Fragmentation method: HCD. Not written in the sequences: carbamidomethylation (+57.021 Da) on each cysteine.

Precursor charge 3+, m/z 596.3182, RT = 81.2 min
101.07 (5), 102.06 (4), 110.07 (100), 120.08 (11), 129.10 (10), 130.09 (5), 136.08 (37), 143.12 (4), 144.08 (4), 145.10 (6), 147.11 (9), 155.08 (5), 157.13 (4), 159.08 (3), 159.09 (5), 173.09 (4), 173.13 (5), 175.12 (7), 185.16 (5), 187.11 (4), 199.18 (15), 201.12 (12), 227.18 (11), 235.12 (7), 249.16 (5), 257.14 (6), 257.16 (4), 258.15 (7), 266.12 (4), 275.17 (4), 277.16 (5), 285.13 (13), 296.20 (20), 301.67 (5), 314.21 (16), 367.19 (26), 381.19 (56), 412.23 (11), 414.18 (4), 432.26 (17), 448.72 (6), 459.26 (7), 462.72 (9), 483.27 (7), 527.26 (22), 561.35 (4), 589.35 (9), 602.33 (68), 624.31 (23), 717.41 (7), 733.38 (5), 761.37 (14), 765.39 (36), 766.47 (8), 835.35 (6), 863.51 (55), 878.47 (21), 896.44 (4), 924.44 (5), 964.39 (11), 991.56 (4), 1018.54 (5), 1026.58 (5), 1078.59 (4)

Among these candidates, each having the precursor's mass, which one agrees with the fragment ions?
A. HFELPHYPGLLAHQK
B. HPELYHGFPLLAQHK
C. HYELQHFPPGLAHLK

A - HFELPHYPGLLAHQK. Matches among the b and y ions: 15 for A, 4 for B and 1 for C.

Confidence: almost certain, 99%
Assigned peaks:
101.07: Imm-Q
102.06: Imm-E
110.07: Imm-H
120.08: Imm-F
129.10: y1-H2O+
130.09: y1-NH3+
136.08: Imm-Y
147.11: y1+
155.08: internal PG
199.18: internal LL-CO
227.18: internal LL
235.12: internal PH
257.14: a2+
257.16: y2-H2O+
258.15: y2-NH3+
266.12: internal HQ
275.17: y2+
285.13: b2+
381.19: b6++
412.23: y3+
414.18: b3+
432.26: y8++
462.72: b7++
483.27: y4+
527.26: b4+
589.35: internal PGLLAH
624.31: b5+
733.38: a6+
761.37: b6+
863.51: y8+
896.44: a7+
924.44: b7+
1026.58: y9+